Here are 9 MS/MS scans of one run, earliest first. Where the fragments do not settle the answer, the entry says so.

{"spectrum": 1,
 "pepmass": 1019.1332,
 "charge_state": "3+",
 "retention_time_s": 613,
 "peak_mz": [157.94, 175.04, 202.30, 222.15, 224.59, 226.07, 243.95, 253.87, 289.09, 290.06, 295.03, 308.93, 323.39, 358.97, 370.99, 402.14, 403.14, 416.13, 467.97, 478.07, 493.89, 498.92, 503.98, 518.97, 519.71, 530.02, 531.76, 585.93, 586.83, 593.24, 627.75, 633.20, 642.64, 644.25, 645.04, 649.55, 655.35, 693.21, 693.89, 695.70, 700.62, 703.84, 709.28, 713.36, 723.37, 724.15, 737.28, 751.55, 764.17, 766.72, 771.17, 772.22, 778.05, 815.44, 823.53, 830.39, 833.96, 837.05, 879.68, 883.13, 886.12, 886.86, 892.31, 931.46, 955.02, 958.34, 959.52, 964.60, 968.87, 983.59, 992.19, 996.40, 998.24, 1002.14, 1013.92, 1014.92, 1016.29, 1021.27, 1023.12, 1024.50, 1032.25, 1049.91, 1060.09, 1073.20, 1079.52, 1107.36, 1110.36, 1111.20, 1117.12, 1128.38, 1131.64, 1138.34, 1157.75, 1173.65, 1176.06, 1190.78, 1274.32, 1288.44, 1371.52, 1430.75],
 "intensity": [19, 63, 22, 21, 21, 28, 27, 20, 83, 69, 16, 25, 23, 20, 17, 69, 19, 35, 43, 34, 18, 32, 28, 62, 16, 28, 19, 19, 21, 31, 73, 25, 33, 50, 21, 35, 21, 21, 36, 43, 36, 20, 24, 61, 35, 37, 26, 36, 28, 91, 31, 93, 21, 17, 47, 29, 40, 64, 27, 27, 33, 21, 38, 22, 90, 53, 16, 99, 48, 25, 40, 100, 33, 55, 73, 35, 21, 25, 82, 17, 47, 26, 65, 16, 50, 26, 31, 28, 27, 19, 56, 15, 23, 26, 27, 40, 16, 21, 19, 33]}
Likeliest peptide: RPGQNYNQN[Deamidated]QNQNQNQNQNQNQLNR [20%] / RPGQNYNQNQNQNQN[Deamidated]QNQNQNQLNR [20%] / RPGQNYNQNQNQN[Deamidated]QNQNQNQNQLNR [10%] / RPGQNYNQNQN[Deamidated]QNQNQNQNQNQLNR [10%]
The peaks do not settle the modification site.
Precursor neutral mass: 3054.378 Da
Marked peaks for the first candidate: 175.04 [y(1)]; 226.07 [a(2)]; 289.09 [y(2)]; 402.14 [y(3)]; 403.14 [y(3) 13C]; 644.25 [y(5)]; 772.22 [y(6)]; 830.39 [b(7)]; 958.34 [b(8)]; 959.52 [b(8) 13C]; 964.60 [b(16)++]; 992.19 [y(16)++]; 996.40 [y(8)-H2O]; 1021.27 [b(17)++]; 1049.91 [y(17)++]; 1128.38 [y(9)]

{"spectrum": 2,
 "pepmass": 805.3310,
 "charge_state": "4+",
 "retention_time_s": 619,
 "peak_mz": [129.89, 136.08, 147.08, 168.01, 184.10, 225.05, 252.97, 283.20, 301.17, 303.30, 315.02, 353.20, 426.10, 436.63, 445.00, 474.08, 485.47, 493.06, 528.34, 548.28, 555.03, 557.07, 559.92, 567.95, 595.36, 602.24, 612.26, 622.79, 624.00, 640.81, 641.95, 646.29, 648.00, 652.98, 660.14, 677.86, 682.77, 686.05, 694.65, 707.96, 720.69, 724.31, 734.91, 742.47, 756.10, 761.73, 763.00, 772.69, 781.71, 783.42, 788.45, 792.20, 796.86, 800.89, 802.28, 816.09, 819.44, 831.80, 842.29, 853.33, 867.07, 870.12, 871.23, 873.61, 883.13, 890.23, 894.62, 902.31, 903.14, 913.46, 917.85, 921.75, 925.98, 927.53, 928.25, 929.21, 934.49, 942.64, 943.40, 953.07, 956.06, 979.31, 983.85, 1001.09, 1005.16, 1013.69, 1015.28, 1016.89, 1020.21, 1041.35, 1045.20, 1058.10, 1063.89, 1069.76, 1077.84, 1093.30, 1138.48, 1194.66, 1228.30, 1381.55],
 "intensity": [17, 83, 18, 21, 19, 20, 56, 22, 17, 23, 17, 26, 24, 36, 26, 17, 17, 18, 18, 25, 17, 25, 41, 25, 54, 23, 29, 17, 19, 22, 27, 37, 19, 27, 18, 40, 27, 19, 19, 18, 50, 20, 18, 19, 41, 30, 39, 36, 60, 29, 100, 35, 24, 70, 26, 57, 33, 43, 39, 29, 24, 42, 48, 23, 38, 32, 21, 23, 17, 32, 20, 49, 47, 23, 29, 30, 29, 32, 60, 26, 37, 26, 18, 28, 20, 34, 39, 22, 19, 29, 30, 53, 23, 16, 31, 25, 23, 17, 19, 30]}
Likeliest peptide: DHSTGGGNSGYADNNESN[Deamidated]NHWNNSQGDGRR [40%] / DHSTGGGNSGYADNNESNNHWNNSQGDGRR isolated at M+1 [25%] / DHSTGGGNSGYADNN[Deamidated]ESNNHWNNSQGDGRR [15%] / DHSTGGGNSGYADN[Deamidated]NESNNHWNNSQGDGRR [5%]
From protein: Caprin homolog (Capr, Q9I7D3)
Precursor neutral mass: 3217.295 Da
Marked peaks for the first candidate: 136.08 [imm Y]; 252.97 [b(2)]; 555.03 [b(6)]; 559.92 [y(5)]; 595.36 [y(10)++]; 612.26 [b(7)]; 720.69 [y(12)++]; 724.31 [b(15)++]; 788.45 [b(16)++]; 800.89 [p-H2O++++]; 870.12 [b(10)]; 890.23 [b(18)++]; 943.40 [y(16)++]; 1058.10 [y(18)++]; 1093.30 [y(19)++]

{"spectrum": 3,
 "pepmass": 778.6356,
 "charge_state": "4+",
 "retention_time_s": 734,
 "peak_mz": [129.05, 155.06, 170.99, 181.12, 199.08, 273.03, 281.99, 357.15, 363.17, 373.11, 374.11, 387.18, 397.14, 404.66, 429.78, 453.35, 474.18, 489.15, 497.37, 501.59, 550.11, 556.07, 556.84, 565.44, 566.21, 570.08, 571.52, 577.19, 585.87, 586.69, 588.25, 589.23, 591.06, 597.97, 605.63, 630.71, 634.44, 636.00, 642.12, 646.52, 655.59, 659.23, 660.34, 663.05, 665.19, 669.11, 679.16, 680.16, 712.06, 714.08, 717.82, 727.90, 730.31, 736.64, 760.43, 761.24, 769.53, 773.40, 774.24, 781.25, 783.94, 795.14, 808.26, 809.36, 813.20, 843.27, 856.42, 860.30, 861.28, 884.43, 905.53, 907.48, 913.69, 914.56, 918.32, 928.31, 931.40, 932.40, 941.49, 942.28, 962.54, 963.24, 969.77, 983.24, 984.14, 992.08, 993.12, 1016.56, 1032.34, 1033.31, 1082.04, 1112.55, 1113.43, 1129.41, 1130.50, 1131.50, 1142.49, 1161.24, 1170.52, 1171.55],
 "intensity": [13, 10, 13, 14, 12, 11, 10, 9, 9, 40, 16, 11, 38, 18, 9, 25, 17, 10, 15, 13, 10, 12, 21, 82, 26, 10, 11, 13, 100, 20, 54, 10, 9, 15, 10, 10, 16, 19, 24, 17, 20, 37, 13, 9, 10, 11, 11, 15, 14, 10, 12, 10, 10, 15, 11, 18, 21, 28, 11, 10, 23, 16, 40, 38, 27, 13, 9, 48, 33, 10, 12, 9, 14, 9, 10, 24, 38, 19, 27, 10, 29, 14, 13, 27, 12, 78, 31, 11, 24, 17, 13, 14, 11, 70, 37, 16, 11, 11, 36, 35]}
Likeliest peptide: NKPRPSQPPPAPPSN[Deamidated]GSGGGTPTASNANTPTR [95%]
Formula: C129H207N43O47
Monoisotopic mass: 3110.5130 Da
Matched intensity: 43%
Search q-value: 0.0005
Precursor neutral mass: 3110.513 Da
Marked peaks: 373.11 [y(3)]; 404.66 [b(7)++]; 453.35 [b(8)++]; 474.18 [y(4)]; 585.87 [b(11)++]; 588.25 [y(5)]; 589.23 [y(5) 13C]; 634.44 [b(12)++]; 659.23 [y(6)]; 660.34 [y(6) 13C]; 773.40 [y(17)++ or y(7)]; 783.94 [b(15)++]; 808.26 [b(7)]; 843.27 [y(8)-NH3]; 860.30 [y(8)]; 861.28 [y(8) 13C]; 884.43 [b(18)++]; 931.40 [y(9)]; 932.40 [y(9) 13C]; 941.49 [b(20)++]; 992.08 [b(21)++]; 1032.34 [y(10)]; 1033.31 [y(10) 13C]; 1129.41 [y(11)]; 1130.50 [y(11) 13C]; 1142.49 [a(11)]; 1170.52 [b(11)]

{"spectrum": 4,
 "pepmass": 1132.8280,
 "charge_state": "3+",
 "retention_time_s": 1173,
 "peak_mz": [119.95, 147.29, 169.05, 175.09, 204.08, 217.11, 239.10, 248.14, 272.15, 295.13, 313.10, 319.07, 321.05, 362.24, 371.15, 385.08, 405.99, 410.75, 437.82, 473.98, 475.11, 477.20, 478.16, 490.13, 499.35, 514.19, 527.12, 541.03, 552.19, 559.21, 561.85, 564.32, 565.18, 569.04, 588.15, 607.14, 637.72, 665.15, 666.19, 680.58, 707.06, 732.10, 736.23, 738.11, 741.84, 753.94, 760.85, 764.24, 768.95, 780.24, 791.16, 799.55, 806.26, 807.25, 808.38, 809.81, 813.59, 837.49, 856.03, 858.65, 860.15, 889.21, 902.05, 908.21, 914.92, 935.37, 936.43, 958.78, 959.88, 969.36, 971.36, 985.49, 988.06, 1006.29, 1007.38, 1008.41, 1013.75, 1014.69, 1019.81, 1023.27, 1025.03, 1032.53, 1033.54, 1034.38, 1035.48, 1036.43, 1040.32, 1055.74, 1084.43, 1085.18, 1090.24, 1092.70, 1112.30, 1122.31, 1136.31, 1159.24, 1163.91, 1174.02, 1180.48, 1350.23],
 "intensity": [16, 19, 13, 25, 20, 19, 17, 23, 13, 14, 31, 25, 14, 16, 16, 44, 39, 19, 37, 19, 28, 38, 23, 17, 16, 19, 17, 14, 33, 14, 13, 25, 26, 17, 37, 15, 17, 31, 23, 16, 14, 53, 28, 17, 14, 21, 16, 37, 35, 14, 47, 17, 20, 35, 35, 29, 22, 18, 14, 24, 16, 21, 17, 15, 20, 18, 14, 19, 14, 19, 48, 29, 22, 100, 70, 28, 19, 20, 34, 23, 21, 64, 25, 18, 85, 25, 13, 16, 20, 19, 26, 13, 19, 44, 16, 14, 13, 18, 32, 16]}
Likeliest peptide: QQSQNYSESSFVDTSGDQGNTEAQAATSASATK isolated at M+1 [40%] / QQSQNYSESSFVDTSGDQGNTEAQ[Deamidated]AATSASATK [20%] / QQSQNYSESSFVDTSGDQGN[Deamidated]TEAQAATSASATK [10%]
Precursor neutral mass: 3395.462 Da (M+1 peak)
Marked peaks for the first candidate: 119.95 [imm F]; 239.10 [y(5)++ or b(2)-H2O]; 248.14 [y(2)]; 319.07 [y(3)]; 405.99 [y(4)]; 477.20 [y(5)]; 564.32 [y(6)]; 569.04 [b(5)-NH3]; 665.15 [y(7)]; 732.10 [b(6)-NH3]; 736.23 [y(8)]; 807.25 [y(9)]; 935.37 [y(10)]; 1006.29 [y(11)]; 1007.38 [y(11) 13C]; 1023.27 [b(19)++]

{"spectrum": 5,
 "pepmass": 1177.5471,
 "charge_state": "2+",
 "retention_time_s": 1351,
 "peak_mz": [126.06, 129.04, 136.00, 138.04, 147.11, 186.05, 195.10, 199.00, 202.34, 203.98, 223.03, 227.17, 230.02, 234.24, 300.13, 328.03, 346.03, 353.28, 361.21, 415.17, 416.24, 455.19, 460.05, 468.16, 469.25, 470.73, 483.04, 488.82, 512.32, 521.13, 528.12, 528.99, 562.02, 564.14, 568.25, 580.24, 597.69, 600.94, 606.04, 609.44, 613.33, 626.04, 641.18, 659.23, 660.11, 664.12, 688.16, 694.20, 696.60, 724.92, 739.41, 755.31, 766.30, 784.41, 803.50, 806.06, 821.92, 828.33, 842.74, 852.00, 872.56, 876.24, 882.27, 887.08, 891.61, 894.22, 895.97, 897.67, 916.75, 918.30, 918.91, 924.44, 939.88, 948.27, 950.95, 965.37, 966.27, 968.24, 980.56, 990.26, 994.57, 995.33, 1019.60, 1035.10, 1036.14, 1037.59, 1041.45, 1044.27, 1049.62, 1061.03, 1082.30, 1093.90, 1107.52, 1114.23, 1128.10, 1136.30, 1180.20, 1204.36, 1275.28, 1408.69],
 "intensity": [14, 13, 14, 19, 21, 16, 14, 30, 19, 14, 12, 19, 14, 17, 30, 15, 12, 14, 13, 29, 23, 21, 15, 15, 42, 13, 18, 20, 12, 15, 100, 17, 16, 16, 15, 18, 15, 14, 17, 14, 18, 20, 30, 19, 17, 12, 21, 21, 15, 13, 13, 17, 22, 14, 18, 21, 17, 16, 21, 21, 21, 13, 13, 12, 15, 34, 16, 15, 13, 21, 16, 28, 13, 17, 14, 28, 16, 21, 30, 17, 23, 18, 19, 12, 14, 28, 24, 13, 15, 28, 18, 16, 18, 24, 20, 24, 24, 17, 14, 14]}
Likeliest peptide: IIDADIMSGESNAAAEANATSSSK isolated at M+1 [99%]
Formula: C94H157N27O41S
Monoisotopic mass: 2352.0751 Da
Matched intensity: 22%
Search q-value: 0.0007
From protein: Protein associated with topo II related - 1, isoform A (Patr-1, Q9VEN9)
Precursor neutral mass: 2353.080 Da (M+1 peak)
Marked peaks: 129.04 [y(1)-H2O]; 147.11 [y(1)]; 199.00 [a(2)]; 227.17 [b(2)]; 528.12 [b(5)]; 528.99 [b(5) 13C]; 580.24 [y(6)]; 613.33 [a(6)]; 641.18 [b(6)]; 694.20 [y(7)]; 876.24 [y(9)-H2O]; 894.22 [y(9)]; 948.27 [y(10)-NH3]; 965.37 [y(10)]; 966.27 [y(10) 13C]; 1107.52 [y(12)]

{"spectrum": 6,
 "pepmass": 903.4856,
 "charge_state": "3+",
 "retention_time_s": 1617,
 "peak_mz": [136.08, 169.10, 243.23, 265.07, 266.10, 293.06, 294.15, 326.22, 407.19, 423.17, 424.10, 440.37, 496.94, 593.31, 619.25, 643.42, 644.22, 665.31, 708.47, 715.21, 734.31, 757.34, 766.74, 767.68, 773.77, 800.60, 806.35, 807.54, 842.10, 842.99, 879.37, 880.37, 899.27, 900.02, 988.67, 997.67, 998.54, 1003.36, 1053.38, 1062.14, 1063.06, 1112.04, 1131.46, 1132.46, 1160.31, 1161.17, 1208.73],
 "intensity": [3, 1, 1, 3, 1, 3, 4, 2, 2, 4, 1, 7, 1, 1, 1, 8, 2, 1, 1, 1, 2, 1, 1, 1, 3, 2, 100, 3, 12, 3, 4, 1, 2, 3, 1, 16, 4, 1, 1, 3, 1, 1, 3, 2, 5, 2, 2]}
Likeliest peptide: YEPPVEPVN[Deamidated]GIVQPPVIPPAERPGR [85%]
Formula: C124H194N32O36
Monoisotopic mass: 2707.4334 Da
Matched intensity: 73%
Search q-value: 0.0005
From protein: Homeotic protein female sterile (fs(1)h, P13709)
Precursor neutral mass: 2707.435 Da
Marked peaks: 265.07 [a(2)]; 293.06 [b(2)]; 440.37 [y(8)++]; 643.42 [y(12)++]; 773.77 [y(22)+++]; 806.35 [y(23)+++]; 842.10 [y(16)++]; 879.37 [y(8)]; 880.37 [y(8) 13C]; 997.67 [y(19)++]; 1062.14 [y(20)++]; 1160.31 [y(22)++]; 1208.73 [y(23)++]

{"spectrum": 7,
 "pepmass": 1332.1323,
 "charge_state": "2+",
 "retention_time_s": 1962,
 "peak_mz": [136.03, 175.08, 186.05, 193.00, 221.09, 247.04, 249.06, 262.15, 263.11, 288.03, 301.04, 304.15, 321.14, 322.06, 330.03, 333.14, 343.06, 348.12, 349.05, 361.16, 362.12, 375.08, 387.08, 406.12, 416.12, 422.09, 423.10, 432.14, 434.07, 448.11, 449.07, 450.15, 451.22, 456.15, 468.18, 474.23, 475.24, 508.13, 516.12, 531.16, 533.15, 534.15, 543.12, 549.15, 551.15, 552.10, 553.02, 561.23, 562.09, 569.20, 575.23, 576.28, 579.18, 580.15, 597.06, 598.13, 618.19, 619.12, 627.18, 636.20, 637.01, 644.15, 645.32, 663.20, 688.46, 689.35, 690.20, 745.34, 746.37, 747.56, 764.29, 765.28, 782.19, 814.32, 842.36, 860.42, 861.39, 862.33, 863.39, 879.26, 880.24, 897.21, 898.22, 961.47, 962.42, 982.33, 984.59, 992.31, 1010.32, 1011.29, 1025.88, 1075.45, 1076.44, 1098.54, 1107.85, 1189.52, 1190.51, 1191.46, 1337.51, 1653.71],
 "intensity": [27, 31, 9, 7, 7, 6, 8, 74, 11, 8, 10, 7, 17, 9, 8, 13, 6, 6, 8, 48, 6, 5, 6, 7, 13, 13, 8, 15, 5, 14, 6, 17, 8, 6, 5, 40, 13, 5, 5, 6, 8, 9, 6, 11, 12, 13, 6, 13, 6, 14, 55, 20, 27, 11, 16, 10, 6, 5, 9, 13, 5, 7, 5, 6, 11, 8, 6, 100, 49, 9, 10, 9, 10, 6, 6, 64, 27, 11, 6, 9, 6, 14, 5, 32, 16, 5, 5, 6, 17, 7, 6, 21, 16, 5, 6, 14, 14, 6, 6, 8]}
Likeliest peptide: GAGYTFGQDISETFNNTN[Deamidated]GLTLVSR [95%]
Formula: C115H175N31O42
Monoisotopic mass: 2662.2511 Da
Matched intensity: 68%
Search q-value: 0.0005
From protein: Serine/threonine-protein phosphatase PP2A (mts, P23696)
Precursor neutral mass: 2662.250 Da
Marked peaks: 136.03 [imm Y]; 175.08 [y(1)]; 186.05 [b(3)]; 262.15 [y(2)]; 321.14 [a(4)]; 343.06 [y(3)-H2O]; 349.05 [b(4)]; 361.16 [y(3)]; 362.12 [y(3) 13C]; 422.09 [a(5)]; 432.14 [b(5)-H2O]; 450.15 [b(5)]; 456.15 [y(4)-H2O]; 474.23 [y(4)]; 475.24 [y(4) 13C]; 569.20 [a(6)]; 575.23 [y(5)]; 576.28 [y(5) 13C]; 579.18 [b(6)-H2O]; 580.15 [b(6)-H2O 13C]; 597.06 [b(6)]; 636.20 [b(7)-H2O]; 637.01 [b(7)-H2O 13C]; 688.46 [y(6)]; 745.34 [y(7)]; 746.37 [y(7) 13C]; 764.29 [b(8)-H2O]; 782.19 [b(8)]; 842.36 [y(8)-H2O]; 860.42 [y(8)]; 861.39 [y(8) 13C]; 879.26 [b(9)-H2O]; 897.21 [b(9)]; 898.22 [b(9) 13C]; 961.47 [y(9)]; 962.42 [y(9) 13C]; 982.33 [a(10)]; 992.31 [b(10)-H2O]; 1010.32 [b(10)]; 1011.29 [b(10) 13C]; 1075.45 [y(10)]; 1076.44 [y(10) 13C]; 1189.52 [y(11)]; 1653.71 [y(15)]

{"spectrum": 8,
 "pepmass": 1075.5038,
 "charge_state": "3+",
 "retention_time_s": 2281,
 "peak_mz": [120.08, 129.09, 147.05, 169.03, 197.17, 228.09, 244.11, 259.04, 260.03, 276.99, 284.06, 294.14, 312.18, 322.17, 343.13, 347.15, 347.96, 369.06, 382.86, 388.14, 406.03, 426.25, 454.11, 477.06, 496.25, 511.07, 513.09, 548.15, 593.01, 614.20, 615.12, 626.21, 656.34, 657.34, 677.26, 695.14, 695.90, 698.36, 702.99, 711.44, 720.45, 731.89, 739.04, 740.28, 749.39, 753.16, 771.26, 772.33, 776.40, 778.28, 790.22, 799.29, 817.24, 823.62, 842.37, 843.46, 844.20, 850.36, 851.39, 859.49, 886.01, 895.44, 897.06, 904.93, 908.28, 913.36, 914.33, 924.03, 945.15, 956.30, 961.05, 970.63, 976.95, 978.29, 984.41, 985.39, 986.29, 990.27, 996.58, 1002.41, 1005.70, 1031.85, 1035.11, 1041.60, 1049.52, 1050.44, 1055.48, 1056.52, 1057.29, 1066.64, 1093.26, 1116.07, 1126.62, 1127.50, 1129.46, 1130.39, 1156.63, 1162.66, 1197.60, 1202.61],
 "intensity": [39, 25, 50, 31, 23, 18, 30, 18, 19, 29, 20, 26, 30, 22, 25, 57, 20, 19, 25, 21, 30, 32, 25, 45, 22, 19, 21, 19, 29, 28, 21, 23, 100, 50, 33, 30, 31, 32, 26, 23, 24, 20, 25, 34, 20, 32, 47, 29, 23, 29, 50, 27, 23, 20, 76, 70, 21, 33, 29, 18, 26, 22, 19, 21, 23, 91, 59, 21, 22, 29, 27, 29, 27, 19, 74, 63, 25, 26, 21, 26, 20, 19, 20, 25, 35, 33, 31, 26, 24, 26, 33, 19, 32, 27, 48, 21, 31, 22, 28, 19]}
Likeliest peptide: MSPN[Deamidated]NSANEFC[Carbamidomethyl]ANIFEEAAAAAAADPVISIK [35%] / MSPNN[Deamidated]SANEFC[Carbamidomethyl]ANIFEEAAAAAAADPVISIK [25%] / MSPNNSAN[Deamidated]EFC[Carbamidomethyl]ANIFEEAAAAAAADPVISIK [20%] / MSPNNSANEFC[Carbamidomethyl]ANIFEEAAAAAAADPVISIK isolated at M+1 [15%]
From protein: LD24355p (Dmel\CG3163, Q9W1C8)
Precursor neutral mass: 3223.490 Da
Marked peaks for the first candidate: 120.08 [imm F]; 147.05 [y(1)]; 260.03 [y(2)]; 347.15 [y(3)]; 614.20 [b(6)-H2O]; 656.34 [y(6)]; 657.34 [y(6) 13C]; 702.99 [b(7)]; 771.26 [y(7)]; 772.33 [y(7) 13C]; 799.29 [b(8)-H2O]; 817.24 [b(8)]; 842.37 [y(8)]; 895.44 [y(9)-H2O]; 913.36 [y(9)]; 984.41 [y(10)]; 1055.48 [y(11)]; 1056.52 [y(11) 13C]; 1066.64 [y(21)++]; 1093.26 [b(10)]; 1126.62 [y(12)]; 1127.50 [y(12) 13C]; 1156.63 [b(22)++]; 1197.60 [y(13)]

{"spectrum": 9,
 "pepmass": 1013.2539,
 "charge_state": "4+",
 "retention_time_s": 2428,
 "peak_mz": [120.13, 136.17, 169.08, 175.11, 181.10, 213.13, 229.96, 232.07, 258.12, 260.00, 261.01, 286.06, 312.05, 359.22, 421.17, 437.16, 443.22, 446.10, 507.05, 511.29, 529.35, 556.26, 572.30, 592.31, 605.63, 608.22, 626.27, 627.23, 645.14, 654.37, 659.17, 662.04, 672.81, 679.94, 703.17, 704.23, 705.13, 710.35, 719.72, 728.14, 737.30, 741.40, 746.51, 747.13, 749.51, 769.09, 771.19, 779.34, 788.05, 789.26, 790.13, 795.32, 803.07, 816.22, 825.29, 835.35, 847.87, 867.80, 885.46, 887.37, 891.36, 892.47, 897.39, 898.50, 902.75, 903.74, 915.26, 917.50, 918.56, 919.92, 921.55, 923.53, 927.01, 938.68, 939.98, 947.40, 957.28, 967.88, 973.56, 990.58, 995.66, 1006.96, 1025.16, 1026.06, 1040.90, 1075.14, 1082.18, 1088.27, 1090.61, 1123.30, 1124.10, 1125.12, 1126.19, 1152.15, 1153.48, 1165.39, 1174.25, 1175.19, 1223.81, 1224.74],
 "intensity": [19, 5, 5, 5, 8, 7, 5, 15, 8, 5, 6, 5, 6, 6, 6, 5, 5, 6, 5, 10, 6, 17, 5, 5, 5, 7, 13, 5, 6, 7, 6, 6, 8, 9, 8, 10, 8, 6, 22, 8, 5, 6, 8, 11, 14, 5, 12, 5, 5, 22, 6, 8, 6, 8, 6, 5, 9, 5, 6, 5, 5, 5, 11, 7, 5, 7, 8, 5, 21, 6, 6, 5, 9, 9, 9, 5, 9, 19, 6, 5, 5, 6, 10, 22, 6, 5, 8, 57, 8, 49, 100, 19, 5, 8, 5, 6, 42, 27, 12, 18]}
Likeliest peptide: GC[Carbamidomethyl]GSADLQPC[Carbamidomethyl]LGQFLVTPVDVTSRPSSC[Carbamidomethyl]LIN[Deamidated]FLLNGR [75%] / GC[Carbamidomethyl]GSADLQPC[Carbamidomethyl]LGQFLVTPVDVTSRPSSC[Carbamidomethyl]LINFLLN[Deamidated]GR [20%]
The peaks do not settle the modification site.
From protein: Protein asunder (Asun, Q9VEX5)
Precursor neutral mass: 4048.986 Da
Marked peaks for the first candidate: 120.13 [imm F]; 175.11 [y(1)]; 232.07 [y(2)]; 572.30 [y(5)]; 746.51 [y(13)++ or b(14)++]; 749.51 [y(20)+++]; 771.19 [b(8)-H2O]; 789.26 [b(8)]; 790.13 [b(8) 13C]; 816.22 [y(22)+++ or y(7)-H2O]; 918.56 [y(16)++]; 947.40 [y(8)]; 967.88 [y(17)++]; 1075.14 [y(19)++]; 1088.27 [y(29)+++]; 1123.30 [y(20)++]; 1174.25 [y(21)++]; 1223.81 [y(22)++]

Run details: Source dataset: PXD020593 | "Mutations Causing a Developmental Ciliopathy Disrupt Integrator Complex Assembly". The study's record names Drosophila melanogaster and Homo sapiens. Sample details: strain: S2. The digestion used trypsin. Measured on Orbitrap Fusion. The fragment scans are low resolution (about ±0.5 m/z).